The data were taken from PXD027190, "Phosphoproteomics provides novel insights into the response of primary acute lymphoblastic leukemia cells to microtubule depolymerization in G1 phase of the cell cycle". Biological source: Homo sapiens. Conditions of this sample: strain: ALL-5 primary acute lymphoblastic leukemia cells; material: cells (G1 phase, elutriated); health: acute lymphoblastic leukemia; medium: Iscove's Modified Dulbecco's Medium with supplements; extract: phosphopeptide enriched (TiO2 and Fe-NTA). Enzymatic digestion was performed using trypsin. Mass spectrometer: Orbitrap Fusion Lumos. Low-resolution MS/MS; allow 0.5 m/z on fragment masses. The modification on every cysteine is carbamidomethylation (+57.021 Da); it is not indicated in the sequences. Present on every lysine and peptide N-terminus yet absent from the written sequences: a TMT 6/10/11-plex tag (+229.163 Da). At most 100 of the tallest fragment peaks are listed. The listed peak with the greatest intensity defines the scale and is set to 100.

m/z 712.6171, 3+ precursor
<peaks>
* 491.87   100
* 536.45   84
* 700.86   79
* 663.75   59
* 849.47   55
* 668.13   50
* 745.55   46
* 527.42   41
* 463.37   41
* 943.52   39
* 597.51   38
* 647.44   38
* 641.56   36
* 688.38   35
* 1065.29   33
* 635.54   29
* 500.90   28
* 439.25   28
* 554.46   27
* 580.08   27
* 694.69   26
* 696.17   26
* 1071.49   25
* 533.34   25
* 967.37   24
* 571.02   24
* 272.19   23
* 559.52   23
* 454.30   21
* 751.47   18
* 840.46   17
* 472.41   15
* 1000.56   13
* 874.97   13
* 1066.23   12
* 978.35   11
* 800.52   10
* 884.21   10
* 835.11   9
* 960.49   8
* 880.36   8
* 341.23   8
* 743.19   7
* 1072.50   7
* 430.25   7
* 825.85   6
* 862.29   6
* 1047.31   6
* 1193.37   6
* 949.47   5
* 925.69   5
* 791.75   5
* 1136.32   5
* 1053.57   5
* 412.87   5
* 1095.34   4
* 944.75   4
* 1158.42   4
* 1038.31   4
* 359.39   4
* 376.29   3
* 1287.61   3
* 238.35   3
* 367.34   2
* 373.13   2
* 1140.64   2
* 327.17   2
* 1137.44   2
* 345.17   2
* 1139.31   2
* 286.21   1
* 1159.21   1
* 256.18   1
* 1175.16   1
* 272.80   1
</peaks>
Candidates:
1) EAEEGPTGASES(+79.97)QDS(+79.97)PR (0.98)
PTMs: phosphorylation on S12 and phosphorylation on S15; Formula: C76[13C]4H129N22[15N]O41P2; Monoisotopic mass: 2134.8296 Da; Mass error: -0.1 ppm; Explained intensity: 72%; Bond coverage: 13 of 16; Order not shown by the fragments: P6-T7, S12-Q13, P16-R17
Fragment ions:
* 272.19 = y2
* 341.23 = y3-98
* 359.39 = b1
* 376.29 = y6-98(2+)
* 430.25 = b2
* 439.25 = y3
* 472.41 = b7(2+)
* 491.87 = b8-18(2+)
* 500.90 = b8(2+)
* 527.42 = b9-18(2+)
* 533.34 = y8(2+)
* 536.45 = b9(2+)
* 554.46 = y4
* 559.52 = b3
* 571.02 = b10-18(2+)
* 580.08 = b10(2+)
* 597.51 = y10(2+)
* 635.54 = b11-18(2+)
* 647.44 = y12-98(2+) or y11(2+)
* 688.38 = b4
* 696.17 = y12(2+)
* 743.19 = b13-98(2+)
* 745.55 = b5
* 751.47 = y6-98
* 800.52 = b14-98(2+)
* 840.46 = y16-98(2+) or b14-18(2+)
* 849.47 = b14(2+) or y6
* 880.36 = y7-98
* 884.21 = b15-98(2+)
* 943.52 = b7
* 960.49 = y7-18
* 967.37 = y8-98
* 978.35 = y7
* 1000.56 = b8
* 1038.31 = y9-98
* 1047.31 = y8-18
* 1053.57 = b9-18
* 1065.29 = y8
* 1066.23 = y8 13C
* 1071.49 = b9
* 1072.50 = b9 13C
* 1095.34 = y10-98
* 1136.32 = y9
* 1137.44 = y9 13C
* 1140.64 = b10-18
* 1158.42 = b10
* 1193.37 = y10
* 1287.61 = b11